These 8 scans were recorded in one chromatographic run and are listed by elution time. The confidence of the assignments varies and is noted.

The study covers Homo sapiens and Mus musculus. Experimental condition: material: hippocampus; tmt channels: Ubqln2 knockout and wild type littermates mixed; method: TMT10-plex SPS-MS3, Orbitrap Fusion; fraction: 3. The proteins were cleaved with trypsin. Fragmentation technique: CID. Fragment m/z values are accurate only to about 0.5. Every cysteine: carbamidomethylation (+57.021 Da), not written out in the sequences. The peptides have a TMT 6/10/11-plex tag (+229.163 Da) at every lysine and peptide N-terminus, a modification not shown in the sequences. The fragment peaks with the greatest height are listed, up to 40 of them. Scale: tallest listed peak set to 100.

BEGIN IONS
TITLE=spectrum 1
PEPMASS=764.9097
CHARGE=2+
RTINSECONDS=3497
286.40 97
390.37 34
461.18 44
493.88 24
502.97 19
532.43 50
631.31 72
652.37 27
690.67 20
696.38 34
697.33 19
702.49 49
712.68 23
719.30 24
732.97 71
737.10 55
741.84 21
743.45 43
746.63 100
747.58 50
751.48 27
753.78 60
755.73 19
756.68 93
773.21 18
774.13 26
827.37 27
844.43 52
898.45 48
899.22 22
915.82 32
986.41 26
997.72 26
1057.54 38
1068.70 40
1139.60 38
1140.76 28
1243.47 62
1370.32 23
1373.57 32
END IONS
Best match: CAAVAAAAAAGEPR(me)
Confidence in the match: 85%
Not ruled out: another sequence or form, probability 15%
Elemental formula: C61[13C]4H110N19[15N]O20S
Precursor neutral mass: 1527.805 Da
Ion assignments:
286.40  y2
827.37  y9
898.45  y10
997.72  y11
1068.70  y12
1139.60  y13
390.37  b1
461.18  b2
532.43  b3
631.31  b4
702.49  b5
773.21  b6
844.43  b7
986.41  b9
1057.54  b10
1243.47  b12
755.73  prec-H2O²⁺
1140.76  y13+i

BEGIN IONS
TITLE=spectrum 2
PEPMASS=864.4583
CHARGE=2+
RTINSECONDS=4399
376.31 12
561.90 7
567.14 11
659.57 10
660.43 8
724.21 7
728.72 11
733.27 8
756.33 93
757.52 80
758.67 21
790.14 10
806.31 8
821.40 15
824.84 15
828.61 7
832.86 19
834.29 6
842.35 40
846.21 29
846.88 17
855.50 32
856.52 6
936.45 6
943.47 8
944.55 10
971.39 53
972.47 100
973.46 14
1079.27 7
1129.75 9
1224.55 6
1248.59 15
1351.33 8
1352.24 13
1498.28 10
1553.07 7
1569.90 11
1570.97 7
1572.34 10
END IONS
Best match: SYSFQEPPGEK at M+1
Confidence in the match: 99%
Elemental formula: C73[13C]8H121N15[15N]2O24
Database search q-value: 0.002
Organism: Mus musculus
Precursor neutral mass: 1726.902 Da (M+1 peak)
Ion assignments:
376.31  y1
659.57  y4
756.33  y5
567.14  b3
842.35  b5
971.39  b6
1351.33  b10
943.47  a6

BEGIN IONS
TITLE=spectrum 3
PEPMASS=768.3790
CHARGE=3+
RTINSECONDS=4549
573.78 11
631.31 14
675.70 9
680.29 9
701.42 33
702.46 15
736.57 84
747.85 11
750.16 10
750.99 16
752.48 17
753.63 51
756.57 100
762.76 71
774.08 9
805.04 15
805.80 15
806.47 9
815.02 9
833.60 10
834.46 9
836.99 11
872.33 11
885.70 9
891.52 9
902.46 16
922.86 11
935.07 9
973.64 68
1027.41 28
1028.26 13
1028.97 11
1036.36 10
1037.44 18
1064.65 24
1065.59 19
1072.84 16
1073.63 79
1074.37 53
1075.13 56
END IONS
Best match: QTTAAAAATFSEQVGGGSGGAGR plus a sodium ion in place of a proton (+21.982 Da), site not determined
Confidence in the match: 40%
Not ruled out: another sequence or form, probability 60%
Precursor neutral mass: 2302.115 Da
Ion assignments:
902.46  y11
836.99  y19²⁺
922.86  y21²⁺
973.64  y22²⁺
631.31  b4
701.42  b12²⁺
815.02  b14²⁺
935.07  b18-H2O²⁺
872.33  y20²⁺ or b16²⁺
762.76  prec-H2O³⁺

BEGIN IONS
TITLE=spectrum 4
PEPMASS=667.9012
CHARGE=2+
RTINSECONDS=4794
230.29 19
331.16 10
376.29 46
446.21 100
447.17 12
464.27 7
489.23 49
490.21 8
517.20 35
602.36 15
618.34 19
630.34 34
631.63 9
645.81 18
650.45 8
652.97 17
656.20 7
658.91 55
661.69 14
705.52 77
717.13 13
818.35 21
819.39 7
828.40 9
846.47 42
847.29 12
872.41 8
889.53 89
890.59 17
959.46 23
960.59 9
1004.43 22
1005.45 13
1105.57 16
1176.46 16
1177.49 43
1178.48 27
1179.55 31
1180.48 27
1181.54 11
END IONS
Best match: TN(deam)AISEIK
Confidence in the match: 99%
Elemental formula: C53[13C]8H105N11[15N]2O19
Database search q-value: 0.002
Organism: Mus musculus
Precursor neutral mass: 1333.788 Da
Ion assignments:
376.29  y1
618.34  y3
705.52  y4
889.53  y6
1004.43  y7
331.16  b1
446.21  b2
517.20  b3
630.34  b4
846.47  b6
959.46  b7
872.41  y6-NH3
828.40  b6-H2O
602.36  a4
489.23  a3 or y2
818.35  y5 or a6
658.91  prec-H2O²⁺
447.17  b2+i
847.29  b6+i
890.59  y6+i
960.59  b7+i
1005.45  y7+i

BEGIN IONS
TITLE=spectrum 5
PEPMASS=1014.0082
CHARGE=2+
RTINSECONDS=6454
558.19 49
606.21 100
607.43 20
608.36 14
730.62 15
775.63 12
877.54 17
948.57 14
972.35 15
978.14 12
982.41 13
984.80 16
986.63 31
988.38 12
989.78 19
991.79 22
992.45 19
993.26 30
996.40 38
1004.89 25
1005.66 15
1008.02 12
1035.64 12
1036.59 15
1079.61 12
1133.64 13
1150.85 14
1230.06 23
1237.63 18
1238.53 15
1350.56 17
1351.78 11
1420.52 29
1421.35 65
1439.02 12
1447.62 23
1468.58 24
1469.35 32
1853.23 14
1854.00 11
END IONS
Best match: SSSDALSASFN(deam)GDVLGNR
Confidence in the match: 60%
Not ruled out: SSSDALSASFNGDVLGNR at M+1, probability 5%; another sequence or form, probability 35%
Precursor neutral mass: 2026.002 Da
Ion assignments (first sequence):
558.19  y5
992.45  y9
1079.61  y10
1237.63  y12
1350.56  y13
1421.35  y14
606.21  b4
877.54  b7
948.57  b8
1035.64  b9
1469.35  b13
1004.89  prec-H2O²⁺
1238.53  y12+i

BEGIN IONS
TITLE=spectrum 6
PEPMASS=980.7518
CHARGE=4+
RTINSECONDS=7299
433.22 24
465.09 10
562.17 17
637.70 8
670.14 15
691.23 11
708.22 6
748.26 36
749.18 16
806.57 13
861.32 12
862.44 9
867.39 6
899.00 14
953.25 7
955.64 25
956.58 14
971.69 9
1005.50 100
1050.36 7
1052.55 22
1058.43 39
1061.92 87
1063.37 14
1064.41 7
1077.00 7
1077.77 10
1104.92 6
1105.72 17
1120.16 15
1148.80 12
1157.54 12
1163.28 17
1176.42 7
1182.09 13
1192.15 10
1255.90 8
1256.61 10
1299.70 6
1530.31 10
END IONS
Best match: LIAASSRPNQAGSEGQLVLSSSQ(deam)SEESDLGEEGK
Confidence in the match: 45%
Not ruled out: another sequence or form, probability 55%
Precursor neutral mass: 3918.978 Da
Ion assignments:
433.22  y2
562.17  y3
691.23  y4
748.26  y5
861.32  y6
1063.37  y8
1050.36  y28³⁺
465.09  b7²⁺
806.57  b14²⁺
899.00  b16²⁺
955.64  b17²⁺
1005.50  b18²⁺
1061.92  b19²⁺
1104.92  b20²⁺
1148.80  b21²⁺
1192.15  b22²⁺
1256.61  b23²⁺
1530.31  b28²⁺
1052.55  b19-H2O²⁺
749.18  y5+i
1064.41  y8+i

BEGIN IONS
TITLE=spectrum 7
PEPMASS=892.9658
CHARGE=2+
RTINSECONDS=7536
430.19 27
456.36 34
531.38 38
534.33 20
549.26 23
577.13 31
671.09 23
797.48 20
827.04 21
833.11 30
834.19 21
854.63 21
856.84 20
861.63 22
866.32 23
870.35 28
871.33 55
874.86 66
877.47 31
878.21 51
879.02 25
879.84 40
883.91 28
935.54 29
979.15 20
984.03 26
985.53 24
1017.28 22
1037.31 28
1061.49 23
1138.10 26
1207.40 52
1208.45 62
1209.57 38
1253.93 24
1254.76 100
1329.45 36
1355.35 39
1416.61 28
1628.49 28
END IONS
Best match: none found
Precursor neutral mass: 1783.917 Da

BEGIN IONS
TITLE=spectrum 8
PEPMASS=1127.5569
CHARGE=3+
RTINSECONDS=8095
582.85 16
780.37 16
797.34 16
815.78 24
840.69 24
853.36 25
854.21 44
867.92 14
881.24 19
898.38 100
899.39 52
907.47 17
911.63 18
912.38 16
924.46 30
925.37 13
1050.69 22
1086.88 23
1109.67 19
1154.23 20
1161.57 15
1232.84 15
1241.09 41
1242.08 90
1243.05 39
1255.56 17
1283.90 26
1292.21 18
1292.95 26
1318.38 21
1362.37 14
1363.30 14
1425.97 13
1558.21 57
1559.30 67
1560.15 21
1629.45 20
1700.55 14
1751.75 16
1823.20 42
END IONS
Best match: QN(deam)GGPLTPGTSPTQLAAPVSFSTSTSSDSSGGR at M+1
Confidence in the match: 55%
Not ruled out: another sequence or form, probability 45%
Precursor neutral mass: 3379.649 Da (M+1 peak)
Ion assignments:
853.36  y9
1362.37  y14
1629.45  y17
815.78  y17²⁺
1700.55  y18
907.47  y19²⁺
1242.08  y26²⁺
1292.21  y27²⁺
1425.97  y30²⁺
797.34  b6
898.38  b7
911.63  b17²⁺
881.24  b7-NH3
1232.84  y26-H2O²⁺ or y26-NH3²⁺
899.39  b7+i
1363.30  y14+i